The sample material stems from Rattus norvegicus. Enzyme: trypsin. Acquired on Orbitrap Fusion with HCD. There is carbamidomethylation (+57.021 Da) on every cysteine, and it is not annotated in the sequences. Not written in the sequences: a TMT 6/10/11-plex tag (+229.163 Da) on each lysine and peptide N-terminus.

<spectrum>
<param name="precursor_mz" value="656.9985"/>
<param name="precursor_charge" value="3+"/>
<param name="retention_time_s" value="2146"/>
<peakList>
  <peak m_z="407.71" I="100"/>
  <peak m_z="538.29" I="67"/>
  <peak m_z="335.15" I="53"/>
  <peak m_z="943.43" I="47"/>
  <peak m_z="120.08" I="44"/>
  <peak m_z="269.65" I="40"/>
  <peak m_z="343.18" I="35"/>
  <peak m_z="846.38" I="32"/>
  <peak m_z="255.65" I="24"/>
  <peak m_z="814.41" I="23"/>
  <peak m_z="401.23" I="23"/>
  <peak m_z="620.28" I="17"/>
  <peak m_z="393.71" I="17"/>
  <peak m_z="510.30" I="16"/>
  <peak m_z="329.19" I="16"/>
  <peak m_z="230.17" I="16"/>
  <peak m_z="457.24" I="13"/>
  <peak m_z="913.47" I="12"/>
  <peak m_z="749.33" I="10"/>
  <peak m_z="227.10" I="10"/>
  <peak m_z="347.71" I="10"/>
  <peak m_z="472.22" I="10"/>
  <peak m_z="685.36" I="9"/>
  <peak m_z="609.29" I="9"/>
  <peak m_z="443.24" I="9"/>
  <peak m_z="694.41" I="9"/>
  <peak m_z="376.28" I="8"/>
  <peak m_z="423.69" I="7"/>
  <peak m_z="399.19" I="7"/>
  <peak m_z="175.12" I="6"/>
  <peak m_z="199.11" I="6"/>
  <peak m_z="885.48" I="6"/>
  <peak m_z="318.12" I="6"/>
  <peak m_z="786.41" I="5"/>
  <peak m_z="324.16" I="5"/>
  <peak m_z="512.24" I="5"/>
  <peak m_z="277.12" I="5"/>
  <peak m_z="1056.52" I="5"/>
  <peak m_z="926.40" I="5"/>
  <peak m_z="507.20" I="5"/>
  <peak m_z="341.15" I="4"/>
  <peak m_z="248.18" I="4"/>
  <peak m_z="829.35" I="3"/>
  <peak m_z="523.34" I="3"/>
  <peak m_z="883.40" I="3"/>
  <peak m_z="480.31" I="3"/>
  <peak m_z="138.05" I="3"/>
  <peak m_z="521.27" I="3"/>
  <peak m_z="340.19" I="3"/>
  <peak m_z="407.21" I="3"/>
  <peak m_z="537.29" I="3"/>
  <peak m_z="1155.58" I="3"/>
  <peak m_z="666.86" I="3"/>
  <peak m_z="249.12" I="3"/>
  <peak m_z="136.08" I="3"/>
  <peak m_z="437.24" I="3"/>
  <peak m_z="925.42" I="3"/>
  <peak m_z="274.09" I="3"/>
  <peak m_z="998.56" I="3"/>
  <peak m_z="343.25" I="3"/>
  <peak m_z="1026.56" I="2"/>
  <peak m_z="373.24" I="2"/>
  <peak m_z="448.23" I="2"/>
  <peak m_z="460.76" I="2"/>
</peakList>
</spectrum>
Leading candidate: GNHFEVLPPELGDCR [firm, 99%]
Formula: C83[13C]4H134N23[15N]O26S | Mass error: +0.5 ppm | Intensity explained: 84% | Bond coverage: 12 of 14 | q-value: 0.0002 | Protein match: Volume-regulated anion channel subunit LRRC8C (Lrrc8c, Q498T9)
Annotated peaks: imm(F) at 120.08, y1 at 175.12, int PE-CO at 199.11, int PE at 227.10, cleaved tag at 230.17, int FE-CO at 249.12, b3^2+ at 269.65, int FE at 277.12, y2-NH3 at 318.12, int PPE at 324.16, y2 at 335.15, int PEL at 340.19, b4^2+ at 343.18, a2 at 373.24, b5-NH3^2+ at 399.19, b2 at 401.23, b5^2+ at 407.71, y7^2+ at 423.69, int LPPE at 437.24, b6-H2O^2+ at 448.23, b6^2+ at 457.24, y8^2+ at 472.22, y4 at 507.20, a3 at 510.30, int PELGD at 512.24, b3-NH3 at 521.27, b3 at 538.29, int PPELGD at 609.29, y5 at 620.28, b4 at 685.36, y6 at 749.33, a5 at 786.41, b5 at 814.41, y7-NH3 at 829.35, y7 at 846.38, a6 at 885.48, b6 at 913.47, y8-H2O at 925.42, y8-NH3 at 926.40, y8 at 943.43, a7 at 998.56, b7 at 1026.56, y9 at 1056.52, y10 at 1155.58